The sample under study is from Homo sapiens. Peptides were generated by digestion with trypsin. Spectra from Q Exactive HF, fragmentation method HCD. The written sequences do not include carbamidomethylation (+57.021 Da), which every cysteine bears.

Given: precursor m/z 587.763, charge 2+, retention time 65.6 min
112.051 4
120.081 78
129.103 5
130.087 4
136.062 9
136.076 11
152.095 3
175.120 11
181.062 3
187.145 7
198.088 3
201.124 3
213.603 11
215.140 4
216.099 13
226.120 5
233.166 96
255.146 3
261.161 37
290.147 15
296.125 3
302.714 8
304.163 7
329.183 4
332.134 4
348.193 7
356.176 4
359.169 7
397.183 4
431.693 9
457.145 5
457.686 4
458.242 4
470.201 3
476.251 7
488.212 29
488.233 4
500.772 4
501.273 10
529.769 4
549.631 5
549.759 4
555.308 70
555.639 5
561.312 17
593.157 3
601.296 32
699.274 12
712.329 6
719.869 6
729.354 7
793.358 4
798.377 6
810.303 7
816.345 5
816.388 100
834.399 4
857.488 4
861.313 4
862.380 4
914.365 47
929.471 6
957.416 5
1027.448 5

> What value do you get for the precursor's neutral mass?
From (m/z − 1.00728) × 2 we get 1173.511 Da.

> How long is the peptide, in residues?
It has 9 residues.

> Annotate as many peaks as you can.
  175.120 y1
  290.147 y2
  457.145 y3
  699.274 y5
  914.365 y7
  457.686 y7++
  1027.448 y8
  261.161 b2
  348.193 b3
  476.251 b4
  359.169 y3-H3PO4
  488.212 y4-H3PO4
  601.296 y5-H3PO4
  729.354 y6-H3PO4
  810.303 y6-NH3
  816.388 y7-H3PO4
  929.471 y8-H3PO4
  458.242 b4-H2O
  233.166 a2
  198.088 int. SQ-H2O
  201.124 int. LS
  216.099 int. SQ
  329.183 int. LSQ
  120.081 immonium F

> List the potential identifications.
FLSQIES(+79.97)DR (0.99)

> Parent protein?
Hexokinase HKDC1 (HKDC1, Q2TB90), residues 785 to 793 (shared; other genes: 1).

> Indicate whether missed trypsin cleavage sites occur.
No.

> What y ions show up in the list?
y1, y2, y3, y5, y7 and y8.

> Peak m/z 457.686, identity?
Peak at m/z 457.686, assigned y7++: the last 7 residues (SQIESDR), charge 2+.